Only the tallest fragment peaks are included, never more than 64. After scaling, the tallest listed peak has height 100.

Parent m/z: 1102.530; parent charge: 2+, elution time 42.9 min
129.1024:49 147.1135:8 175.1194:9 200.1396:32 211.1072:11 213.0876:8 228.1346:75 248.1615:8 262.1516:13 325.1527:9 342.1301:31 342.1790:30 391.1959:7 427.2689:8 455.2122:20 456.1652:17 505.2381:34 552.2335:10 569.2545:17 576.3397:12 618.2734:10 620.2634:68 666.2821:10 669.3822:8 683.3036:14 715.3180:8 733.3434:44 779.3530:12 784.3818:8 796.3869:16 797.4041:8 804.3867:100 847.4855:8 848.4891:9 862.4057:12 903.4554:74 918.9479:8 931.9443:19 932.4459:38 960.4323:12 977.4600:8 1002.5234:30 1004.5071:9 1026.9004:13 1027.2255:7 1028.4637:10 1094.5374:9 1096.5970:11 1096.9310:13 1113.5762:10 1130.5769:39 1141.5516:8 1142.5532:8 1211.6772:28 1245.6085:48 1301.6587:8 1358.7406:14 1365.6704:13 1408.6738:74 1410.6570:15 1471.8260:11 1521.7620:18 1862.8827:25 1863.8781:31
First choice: NLNPDEIYDQVVAIDNESR (confident)
Mods: none; Elemental formula: C93H146N26O36; Matched intensity: 69%; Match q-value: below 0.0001; From protein: Probable dual-specificity RNA methyltransferase RlmN (rlmN, F0RDQ6); Protein positions: 132-150; Observed mass: 2203.045 Da
Peak identities: y1 = 175.1194 | y2 = 262.1516 | y3 = 391.1959 | y4 = 505.2381 | y5 = 620.2634 | y6 = 733.3434 | y7 = 804.3867 | y8 = 903.4554 | y9 = 1002.5234 | y10 = 1130.5769 | y11 = 1245.6085 | y12 = 1408.6738 | y13 = 1521.7620 | y16 = 1862.8827 | y16²⁺ = 931.9443 | b2 = 228.1346 | b3 = 342.1790 | b6 = 683.3036 | b7 = 796.3869 | b2-NH3 = 211.1072 | b3-NH3 = 325.1527 | b7-NH3 = 779.3530 | a2 = 200.1396 | internal PD = 213.0876 | internal PDE = 342.1301 | internal PDEI = 455.2122 | y16²⁺ M+1 = 932.4459 | y16 M+1 = 1863.8781

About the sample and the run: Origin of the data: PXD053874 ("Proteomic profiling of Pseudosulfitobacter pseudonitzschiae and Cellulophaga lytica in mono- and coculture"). Species in the dataset: Cellulophaga lytica and Pseudosulfitobacter pseudonitzschiae. Sample details: material: cells from agar colonies; medium: RMAR agar (1.2% agar). Protein digestion was performed with trypsin. Peptides were fragmented with HCD and the spectra were recorded on Orbitrap Exploris 480.